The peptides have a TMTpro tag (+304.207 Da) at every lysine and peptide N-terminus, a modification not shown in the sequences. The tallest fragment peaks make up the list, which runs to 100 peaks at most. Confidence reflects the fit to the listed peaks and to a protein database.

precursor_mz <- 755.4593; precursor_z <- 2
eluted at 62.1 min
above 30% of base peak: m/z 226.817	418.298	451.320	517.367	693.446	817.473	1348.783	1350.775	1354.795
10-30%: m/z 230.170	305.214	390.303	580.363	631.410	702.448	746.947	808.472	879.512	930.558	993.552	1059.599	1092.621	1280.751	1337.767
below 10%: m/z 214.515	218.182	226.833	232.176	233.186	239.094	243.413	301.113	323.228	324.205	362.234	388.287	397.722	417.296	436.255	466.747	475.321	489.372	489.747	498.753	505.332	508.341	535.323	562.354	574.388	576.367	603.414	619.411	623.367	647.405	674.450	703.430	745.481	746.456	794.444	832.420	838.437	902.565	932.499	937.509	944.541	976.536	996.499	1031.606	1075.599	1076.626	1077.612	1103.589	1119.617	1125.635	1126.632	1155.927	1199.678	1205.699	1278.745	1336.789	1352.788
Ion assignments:
451.320,y1
580.363,y2
693.446,y3
808.472,y4
879.512,y5
993.552,y6
1092.621,y7
418.298,b1
517.367,b2
631.410,b3
702.448,b4
817.473,b5
930.558,b6
1059.599,b7
562.354,y2-H2O
1075.599,y7-NH3
390.303,a1
489.372,a2
603.414,a3
674.450,a4
902.565,a6
1031.606,a7
746.456,p-H2O²⁺
746.947,p-NH3²⁺
301.113,NAD internal
305.214,intact tag
Match: LVNADIEK (prob. 70%) or LVNADLEK (prob. 30%)
Mass alone cannot separate the I and L versions.
Observed mass: 1508.904 Da
Likely co-fragmented peptide: TVAAM[+15.9949]SDFAAGANIDGK (3+), giving b2 505.332, y2 508.341, b3 576.367, y3 623.367, b4 647.405, b5 794.444, b7 996.499

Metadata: The proteins underwent trypsin digestion. For these measurements the instrument was Orbitrap Fusion Lumos.